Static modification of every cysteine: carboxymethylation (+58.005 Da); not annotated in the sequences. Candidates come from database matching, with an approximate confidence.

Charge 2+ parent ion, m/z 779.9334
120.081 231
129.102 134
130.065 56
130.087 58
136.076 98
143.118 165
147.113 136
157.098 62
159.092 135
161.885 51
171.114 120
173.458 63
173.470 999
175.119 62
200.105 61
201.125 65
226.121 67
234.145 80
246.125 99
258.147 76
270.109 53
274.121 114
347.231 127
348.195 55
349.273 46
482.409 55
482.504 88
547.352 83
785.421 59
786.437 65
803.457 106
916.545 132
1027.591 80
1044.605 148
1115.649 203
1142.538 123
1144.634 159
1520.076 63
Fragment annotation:
ion	m/z
y1 +K	147.113
y2 +S	234.145
y3 +L	347.231
y5 +SI	547.352
y7 +QQ	803.457
y8 +L	916.545
y9 +Q	1044.605
y10 +A	1115.649
b2 +AV	171.114
b3 +S	258.147
y1-H2O	129.102
y1-NH3	130.087
y7-NH3	786.437
y9-NH3	1027.591
a2	143.118
immonium W	159.092
Putative peptide: AVSWAQLQQSILSK (very strong, 99%)
Formula: C70H115N19O21
Monoisotopic mass: 1557.8515 Da
Mass error: +0.5 ppm
Explained intensity: 40%
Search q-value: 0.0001
From protein: Ubiquitin carboxyl-terminal hydrolase 43 (USP43, Q70EL4)
Position in protein: 426-439
Observed mass: 1557.852 Da

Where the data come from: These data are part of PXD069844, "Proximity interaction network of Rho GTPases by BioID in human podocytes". This sample is of Homo sapiens origin. Experimental condition: material: immortalized podocytes, streptavidin pulldown; treatment: BioID bait Cdc42; genotype: wild type. Protease for the digest: trypsin. Instrument: Orbitrap Fusion.